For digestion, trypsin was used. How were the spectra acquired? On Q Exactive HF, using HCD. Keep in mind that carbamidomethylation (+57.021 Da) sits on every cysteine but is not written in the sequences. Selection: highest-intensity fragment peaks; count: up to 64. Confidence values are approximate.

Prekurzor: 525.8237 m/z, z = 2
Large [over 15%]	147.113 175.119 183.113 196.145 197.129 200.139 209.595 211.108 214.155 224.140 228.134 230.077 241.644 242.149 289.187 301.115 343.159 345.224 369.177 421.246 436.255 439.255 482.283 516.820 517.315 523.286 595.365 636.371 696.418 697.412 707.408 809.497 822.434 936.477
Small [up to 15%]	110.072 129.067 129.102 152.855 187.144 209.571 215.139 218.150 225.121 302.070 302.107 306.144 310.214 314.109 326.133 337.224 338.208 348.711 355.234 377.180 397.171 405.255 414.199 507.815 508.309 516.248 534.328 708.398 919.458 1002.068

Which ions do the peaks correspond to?
y1 +R 175.119 | y3 +GI 345.224 | y4 +H 482.283 | y4++ 241.644 | y5 +L 595.365 | y6 +T 696.418 | y6++ 348.711 | y7 +L 809.497 | y7++ 405.255 | b2 +QL 242.149 | b3 +L 355.234 | b2-H2O 224.140 | b2-NH3 225.121 | b3-H2O 337.224 | b3-NH3 338.208 | b4-NH3 439.255 | a2 214.155 | prec-H2O++ 516.820 | prec-NH3++ 517.315 | int(LT-CO) 187.144 | int(LT-H2O) 197.129 | int(LT) 215.139 | imm(H) 110.072

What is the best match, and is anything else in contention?
QLLTLHGIR
Assignment confidence: secure
Apparently also in the isolation window: INDALSFAAK (2+), giving y1 147.113 | y2 218.150 | b2 228.134 | y3 289.187 | b3 343.159 | b4 414.199 | y4 436.255 | y5 523.286 | y6 636.371 | y7 707.408 | y8 822.434 | y9 936.477